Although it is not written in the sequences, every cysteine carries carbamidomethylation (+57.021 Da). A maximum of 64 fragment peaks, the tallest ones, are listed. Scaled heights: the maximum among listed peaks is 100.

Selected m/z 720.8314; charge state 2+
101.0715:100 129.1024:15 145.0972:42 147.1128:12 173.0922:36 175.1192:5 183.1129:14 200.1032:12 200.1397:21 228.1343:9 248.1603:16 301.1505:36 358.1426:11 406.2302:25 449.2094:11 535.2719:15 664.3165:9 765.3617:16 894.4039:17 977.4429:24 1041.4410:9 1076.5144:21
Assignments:
101.0715	immonium Q
129.1024	y1-H2O
145.0972	a2
147.1128	y1
173.0922	b2
200.1032	internal AQ
200.1397	internal QV-CO
228.1343	internal QV
248.1603	y2
301.1505	b3
406.2302	y4
535.2719	y5
664.3165	y6
765.3617	y7
894.4039	y8
977.4429	y9-CH4SO
1041.4410	y9
1076.5144	y10-CH4SO
Proposed peptide: TAQVM[Oxidation]ETEEGTTK
Conf.: confident, 99%
Runners-up: none
Modifications: oxidation on M5
Formula: C57H97N15O26S
Calculated monoisotopic mass: 1439.6450 Da
Matched intensity: 91%
Cleavages seen: 10 of 12
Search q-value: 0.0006
Observed mass: 1439.648 Da
Residues whose order the peaks leave open: T1-A2, G10-T11

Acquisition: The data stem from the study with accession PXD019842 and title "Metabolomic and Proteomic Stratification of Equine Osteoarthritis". The sample comes from Equus caballus. The sample: material: synovial fluid; extract: native (no depletion). The proteins had been digested by trypsin. Data acquired on Q Exactive.